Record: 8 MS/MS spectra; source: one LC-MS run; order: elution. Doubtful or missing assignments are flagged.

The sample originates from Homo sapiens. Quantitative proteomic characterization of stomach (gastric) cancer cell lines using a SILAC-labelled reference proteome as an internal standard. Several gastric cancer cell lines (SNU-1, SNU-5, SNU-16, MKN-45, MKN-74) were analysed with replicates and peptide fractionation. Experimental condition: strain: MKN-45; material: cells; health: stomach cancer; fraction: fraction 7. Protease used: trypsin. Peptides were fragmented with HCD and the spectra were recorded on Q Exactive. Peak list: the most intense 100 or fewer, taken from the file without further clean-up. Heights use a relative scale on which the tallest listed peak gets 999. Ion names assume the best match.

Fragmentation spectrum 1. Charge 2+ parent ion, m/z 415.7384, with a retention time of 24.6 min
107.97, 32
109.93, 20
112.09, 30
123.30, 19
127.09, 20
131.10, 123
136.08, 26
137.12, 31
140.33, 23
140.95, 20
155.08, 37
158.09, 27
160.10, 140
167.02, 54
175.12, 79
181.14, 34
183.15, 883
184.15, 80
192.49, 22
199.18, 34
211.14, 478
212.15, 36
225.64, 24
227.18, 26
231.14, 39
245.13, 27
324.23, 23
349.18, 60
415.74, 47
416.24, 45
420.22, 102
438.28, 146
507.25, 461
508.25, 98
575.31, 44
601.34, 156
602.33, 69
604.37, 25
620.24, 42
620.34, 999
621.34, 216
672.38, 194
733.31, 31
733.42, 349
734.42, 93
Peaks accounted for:
175.12: y(1)
349.18: y(3)
420.22: y(4)
507.25: y(5)
620.34: y(6)
733.42: y(7)
211.14: b(2)
324.23: b(3)
158.09: y(1)-17
245.13: y(2)-17
602.33: y(6)-18
183.15: a(2)
415.74: prec^2
199.18: internal-LL-28
227.18: internal-LL
112.09: imm(R-17)
184.15: a(2) iso1
212.15: b(2) iso1
416.24: prec^2 iso1
508.25: y(5) iso1
621.34: y(6) iso1
734.42: y(7) iso1
Proposed peptide: PLLSASSR
Match probability: 0.90
PTMs: none | Theoretical neutral mass: 829.4658 Da | Matched intensity: 77% | Protein match: E3 ubiquitin-protein ligase HUWE1 (HUWE1, Q7Z6Z7) | Neutral mass: 829.462 Da

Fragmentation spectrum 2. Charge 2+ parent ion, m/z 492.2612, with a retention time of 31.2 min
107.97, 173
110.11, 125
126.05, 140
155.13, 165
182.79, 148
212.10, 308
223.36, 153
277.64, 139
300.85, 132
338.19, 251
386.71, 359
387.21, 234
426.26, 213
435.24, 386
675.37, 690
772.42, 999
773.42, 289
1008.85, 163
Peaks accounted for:
675.37: y(5)
338.19: y(5)^2
772.42: y(6)
386.71: y(6)^2
435.24: y(7)^2
212.10: b(3)
387.21: y(6)^2 iso1
773.42: y(6) iso1
Proposed peptide: GGPPPPNWR(+6)
Match probability: 0.75
Neutral mass: 982.508 Da

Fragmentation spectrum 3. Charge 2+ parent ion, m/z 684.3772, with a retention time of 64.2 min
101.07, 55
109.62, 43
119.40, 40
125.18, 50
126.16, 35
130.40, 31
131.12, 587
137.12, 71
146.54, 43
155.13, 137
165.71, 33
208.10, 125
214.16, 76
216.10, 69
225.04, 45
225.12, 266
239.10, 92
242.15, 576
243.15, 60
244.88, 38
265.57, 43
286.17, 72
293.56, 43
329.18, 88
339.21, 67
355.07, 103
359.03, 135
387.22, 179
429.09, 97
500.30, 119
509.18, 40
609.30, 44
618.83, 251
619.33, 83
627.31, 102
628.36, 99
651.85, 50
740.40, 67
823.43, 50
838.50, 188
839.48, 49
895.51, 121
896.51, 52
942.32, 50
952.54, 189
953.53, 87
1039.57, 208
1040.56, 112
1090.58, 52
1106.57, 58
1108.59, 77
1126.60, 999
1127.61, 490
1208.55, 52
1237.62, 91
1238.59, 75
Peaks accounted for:
155.13: y(1)
286.17: y(2)
387.22: y(3)
500.30: y(4)
628.36: y(5)
838.50: y(7)
895.51: y(8)
952.54: y(9)
1039.57: y(10)
1126.60: y(11)
242.15: b(2)
329.18: b(3)
627.31: b(7)
740.40: b(8)
137.12: y(1)-18
1108.59: y(11)-18
618.83: y(12)-18^2
225.12: b(2)-17
609.30: b(7)-18
214.16: a(2)
216.10: internal-QS
339.21: internal-PLQ
101.07: imm(Q)
243.15: b(2) iso1
619.33: y(12)-18^2 iso1
896.51: y(8) iso1
953.53: y(9) iso1
1127.61: y(11) iso1
Proposed peptide: IQSSGGPLQITMK(+8)
Match probability: 0.99
PTMs: a heavy SILAC label on K13 | Theoretical neutral mass: 1366.7370 Da | Matched intensity: 68% | Protein match: Phosphopantothenate--cysteine ligase (PPCS, Q9HAB8) | Neutral mass: 1366.740 Da

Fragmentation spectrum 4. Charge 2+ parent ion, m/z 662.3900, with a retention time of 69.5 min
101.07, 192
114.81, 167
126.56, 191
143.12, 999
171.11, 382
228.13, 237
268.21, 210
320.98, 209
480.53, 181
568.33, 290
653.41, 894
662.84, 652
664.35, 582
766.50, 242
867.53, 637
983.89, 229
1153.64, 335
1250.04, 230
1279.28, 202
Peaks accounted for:
268.21: y(2)
653.41: y(7)
766.50: y(8)
867.53: y(9)
1153.64: y(12)
171.11: b(2)
228.13: b(3)
568.33: y(12)-18^2
143.12: a(2)
101.07: imm(Q)
Proposed peptide: AVGTQTLSGAGLLK(+8)
Match probability: 0.90
PTMs: a heavy SILAC label on K14 | Theoretical neutral mass: 1322.7649 Da | Matched intensity: 63% | Protein match: Sorting nexin-1 (SNX1, Q13596) | Neutral mass: 1322.765 Da

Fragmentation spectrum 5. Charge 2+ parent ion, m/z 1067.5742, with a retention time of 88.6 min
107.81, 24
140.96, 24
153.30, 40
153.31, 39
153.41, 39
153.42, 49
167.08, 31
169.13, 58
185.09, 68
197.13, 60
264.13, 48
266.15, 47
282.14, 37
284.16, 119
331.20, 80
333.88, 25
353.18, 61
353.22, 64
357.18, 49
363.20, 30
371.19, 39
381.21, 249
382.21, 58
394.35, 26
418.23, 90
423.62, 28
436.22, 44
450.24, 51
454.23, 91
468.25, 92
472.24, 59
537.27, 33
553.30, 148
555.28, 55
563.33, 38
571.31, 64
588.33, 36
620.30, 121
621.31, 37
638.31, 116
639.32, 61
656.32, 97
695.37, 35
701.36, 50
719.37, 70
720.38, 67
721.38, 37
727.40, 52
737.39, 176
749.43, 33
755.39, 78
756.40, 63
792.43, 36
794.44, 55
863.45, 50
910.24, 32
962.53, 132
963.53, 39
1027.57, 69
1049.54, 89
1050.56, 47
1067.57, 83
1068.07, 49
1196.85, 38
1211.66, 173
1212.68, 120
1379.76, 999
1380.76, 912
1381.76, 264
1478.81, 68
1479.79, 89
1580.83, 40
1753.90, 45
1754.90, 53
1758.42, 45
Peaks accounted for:
331.20: y(3)
418.23: y(4)
588.33: y(6)
1027.57: y(11)
1211.66: y(13)
1379.76: y(15)
1478.81: y(16)
1753.90: y(19)
185.09: b(2)
282.14: b(3)
381.21: b(4)
468.25: b(5)
555.28: b(6)
656.32: b(7)
755.39: b(8)
571.31: y(6)-17
167.08: b(2)-18
264.13: b(3)-18
363.20: b(4)-18
450.24: b(5)-18
537.27: b(6)-18
638.31: b(7)-18
737.39: b(8)-18
353.22: a(4)
727.40: a(8)
1067.57: prec^2
169.13: internal-PV-28
197.13: internal-PV
266.15: internal-PAP
284.16: internal-SPV
353.18: internal-PAPS
371.19: internal-SPVS
472.24: internal-PVSST
553.30: internal-PSPLSA
382.21: b(4) iso1
639.32: b(7)-18 iso1
756.40: b(8) iso1
1068.07: prec^2 iso1
1212.68: y(13) iso1
1380.76: y(15) iso1
1381.76: y(15) iso2
1754.90: y(19) iso1
Proposed peptide: PSPVSSTVPAPSPLSAAAVSPSK
Match probability: 0.99
PTMs: none | Theoretical neutral mass: 2133.1317 Da | Matched intensity: 76% | Protein match: Reticulon-4 (RTN4, Q9NQC3) | Neutral mass: 2133.134 Da

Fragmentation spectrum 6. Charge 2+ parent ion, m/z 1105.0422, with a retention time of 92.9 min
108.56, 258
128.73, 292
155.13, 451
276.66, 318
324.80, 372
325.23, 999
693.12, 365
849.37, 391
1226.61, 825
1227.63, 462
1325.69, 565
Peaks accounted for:
155.13: y(1)
325.23: y(3)
1226.61: y(12)
1325.69: y(13)
Proposed peptide: LTGSYNTM(ox)VGNNEGSMVLGLK(+8)
Match probability: 0.60
Neutral mass: 2208.070 Da

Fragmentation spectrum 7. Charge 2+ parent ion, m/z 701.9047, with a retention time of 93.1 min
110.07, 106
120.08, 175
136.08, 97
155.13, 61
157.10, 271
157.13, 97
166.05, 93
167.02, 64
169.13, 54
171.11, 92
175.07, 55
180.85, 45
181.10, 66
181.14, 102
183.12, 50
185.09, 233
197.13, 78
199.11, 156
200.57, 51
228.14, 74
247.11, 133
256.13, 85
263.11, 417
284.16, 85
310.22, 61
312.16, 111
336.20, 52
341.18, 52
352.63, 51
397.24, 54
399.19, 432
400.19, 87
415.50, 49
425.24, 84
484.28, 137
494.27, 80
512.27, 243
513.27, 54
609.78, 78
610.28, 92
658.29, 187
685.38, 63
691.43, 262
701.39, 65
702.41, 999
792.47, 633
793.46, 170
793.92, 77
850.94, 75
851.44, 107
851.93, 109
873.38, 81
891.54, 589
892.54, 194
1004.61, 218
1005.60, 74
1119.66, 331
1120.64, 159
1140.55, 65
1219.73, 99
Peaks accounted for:
181.14: y(1)
691.43: y(7)
792.47: y(8)
891.54: y(9)
1004.61: y(10)
1119.66: y(11)
185.09: b(2)
284.16: b(3)
399.19: b(4)
512.27: b(5)
494.27: b(5)-18
157.10: a(2)
484.28: a(5)
169.13: internal-PV-28
171.11: internal-GI
197.13: internal-PV
228.14: internal-GGI
312.16: internal-PVD
397.24: internal-ISPV
425.24: internal-PVDI
400.19: b(4) iso1
513.27: b(5) iso1
793.46: y(8) iso1
892.54: y(9) iso1
Proposed peptide: SPVDIVTGGISPVR(+6)
Match probability: 0.99
PTMs: a heavy SILAC label on R14 | Theoretical neutral mass: 1401.7923 Da | Matched intensity: 52% | Protein match: Lipopolysaccharide-responsive and beige-like anchor protein (LRBA, P50851) | Neutral mass: 1401.795 Da

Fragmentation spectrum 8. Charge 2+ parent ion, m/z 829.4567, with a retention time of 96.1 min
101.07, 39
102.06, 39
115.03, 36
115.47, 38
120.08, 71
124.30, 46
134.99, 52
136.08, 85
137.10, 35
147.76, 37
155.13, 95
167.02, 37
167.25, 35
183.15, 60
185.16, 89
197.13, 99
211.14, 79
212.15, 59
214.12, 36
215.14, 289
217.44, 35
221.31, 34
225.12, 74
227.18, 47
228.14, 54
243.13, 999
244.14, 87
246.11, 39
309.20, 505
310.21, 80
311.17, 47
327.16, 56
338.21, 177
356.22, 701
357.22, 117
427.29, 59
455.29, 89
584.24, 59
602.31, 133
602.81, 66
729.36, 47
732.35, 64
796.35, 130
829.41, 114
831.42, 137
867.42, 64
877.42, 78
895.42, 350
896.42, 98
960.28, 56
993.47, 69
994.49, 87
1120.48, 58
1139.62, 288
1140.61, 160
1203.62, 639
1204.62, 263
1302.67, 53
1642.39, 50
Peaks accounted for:
155.13: y(1)
309.20: y(3)
993.47: y(9)
1203.62: y(11)
602.31: y(11)^2
1302.67: y(12)
243.13: b(2)
356.22: b(3)
455.29: b(4)
1139.62: y(11)-64
225.12: b(2)-18
338.21: b(3)-18
102.06: a(1)
215.14: a(2)
427.29: a(4)
183.15: internal-PL-28
197.13: internal-VP
211.14: internal-PL
227.18: internal-LL
136.08: imm(Y)
244.14: b(2) iso1
357.22: b(3) iso1
602.81: y(11)^2 iso1
1204.62: y(11) iso1
Proposed peptide: ELLVPLTSSM(ox)YVPGK(+8)
Match probability: 0.55
Neutral mass: 1656.899 Da